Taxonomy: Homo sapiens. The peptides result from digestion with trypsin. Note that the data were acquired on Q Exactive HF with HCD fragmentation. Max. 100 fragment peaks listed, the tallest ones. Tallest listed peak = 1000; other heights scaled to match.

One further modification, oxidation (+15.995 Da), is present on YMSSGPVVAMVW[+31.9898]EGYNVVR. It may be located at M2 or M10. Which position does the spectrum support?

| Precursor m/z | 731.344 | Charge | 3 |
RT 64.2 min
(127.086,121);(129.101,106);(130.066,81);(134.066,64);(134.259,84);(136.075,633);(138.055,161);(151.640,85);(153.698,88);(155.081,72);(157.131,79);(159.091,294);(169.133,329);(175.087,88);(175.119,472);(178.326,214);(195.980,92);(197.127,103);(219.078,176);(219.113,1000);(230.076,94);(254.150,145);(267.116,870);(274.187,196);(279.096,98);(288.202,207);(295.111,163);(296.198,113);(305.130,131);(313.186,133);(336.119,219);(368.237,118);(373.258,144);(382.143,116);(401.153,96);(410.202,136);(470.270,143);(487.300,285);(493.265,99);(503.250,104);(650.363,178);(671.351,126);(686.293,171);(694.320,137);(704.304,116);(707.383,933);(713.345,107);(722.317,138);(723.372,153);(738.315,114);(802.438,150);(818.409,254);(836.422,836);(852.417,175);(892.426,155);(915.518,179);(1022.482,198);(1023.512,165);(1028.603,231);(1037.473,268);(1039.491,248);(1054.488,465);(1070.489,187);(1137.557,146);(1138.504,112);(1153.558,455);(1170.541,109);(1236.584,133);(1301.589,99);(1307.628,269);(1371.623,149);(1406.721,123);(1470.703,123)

The fragment evidence, b2 at 295.111, b9 at 892.426 and y11 at 1371.623, agrees with M10 but not with M2. Modified at M10: YMSSGPVVAM[+15.9949]VW[+31.9898]EGYNVVR.

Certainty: 0.90
Labelled peaks: y6 = 707.383, a2 = 267.116, y7 = 836.422, imm Y = 136.075, y1 = 175.119, y8 = 1054.488, y9 = 1153.558, int PV-CO = 169.133, imm W = 159.091, y4 = 487.300, y8-NH3 = 1037.473, y7-H2O = 818.409, y2 = 274.187, y5 = 650.363, int MS = 219.078, b2 = 295.111, b9 = 892.426, y11 = 1371.623, int GPV = 254.150, y3 = 373.258, y4-NH3 = 470.270, b7 = 722.317, a7 = 694.320, y7-NH3²⁺ = 410.202, int NVV = 313.186, y12 = 1470.703, int GP-CO = 127.086, b3 = 382.143, b7-H2O = 704.304, int PVV = 296.198, int PV = 197.127, int GP = 155.081